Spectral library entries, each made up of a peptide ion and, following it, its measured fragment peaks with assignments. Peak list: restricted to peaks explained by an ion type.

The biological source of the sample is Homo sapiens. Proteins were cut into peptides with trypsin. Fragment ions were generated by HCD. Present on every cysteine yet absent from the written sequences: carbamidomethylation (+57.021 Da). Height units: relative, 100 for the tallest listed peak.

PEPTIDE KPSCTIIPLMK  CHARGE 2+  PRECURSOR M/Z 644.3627
129.102 [100] <y1-18>
147.113 [43] <y1>
226.155 [16] <b2>
278.153 [30] <y2>
342.183 [6] <internal PLM>
345.122 [7] <internal PSC>
446.170 [6] <internal PSCT>
449.246 [4] <b8^2>
488.290 [47] <y4>
559.254 [10] <internal PSCTI>
580.315 [12] <y10^2>
635.354 [8] <p-18^2>
635.851 [8] <p-17^2>
672.341 [9] <internal PSCTII>
687.351 [14] <b6>
772.438 [6] <a7>
782.426 [5] <b7-18>
800.433 [43] <b7>
975.536 [6] <y8>
1010.571 [21] <b9>
1062.572 [13] <y9>
1141.617 [8] <b10>
1159.623 [18] <y10>
Confidence: 99%

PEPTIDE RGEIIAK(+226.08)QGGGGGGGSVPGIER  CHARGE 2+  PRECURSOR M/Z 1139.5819
112.086 [3] <imm R-17>
155.080 [4] <internal PG>
157.107 [8] <y1-18>
175.118 [44] <y1>
214.129 [2] <b2>
268.164 [3] <internal PGI>
287.133 [1] <y2-17>
304.160 [3] <y2>
315.176 [1] <a3>
326.144 [2] <b3-17>
343.170 [7] <b3>
397.206 [5] <internal PGIE>
439.226 [1] <b4-17>
456.254 [2] <b4>
554.289 [20] <y5-17>
569.337 [4] <b5>
571.316 [17] <y5>
640.376 [3] <b6>
670.382 [2] <y6>
757.408 [1] <y7>
814.436 [1] <y8>
845.924 [1] <b17-17^2>
871.466 [1] <y9>
928.472 [1] <y10>
968.493 [1] <y19^2>
985.498 [1] <y11>
994.544 [4] <b7>
1042.517 [1] <y12>
1099.536 [2] <y13>
1131.081 [50] <p-17^2>
1131.577 [100] <p-17^2 M+1>
1236.653 [1] <b10>
1284.628 [2] <y15>
1608.754 [1] <b16>
1679.847 [5] <a17>
1691.814 [1] <y17-18>
1707.855 [7] <b17>
1708.853 [12] <b17 M+1>
1709.833 [3] <y17>
2104.070 [1] <b21>
2105.042 [4] <y21-17>
Confidence: 90%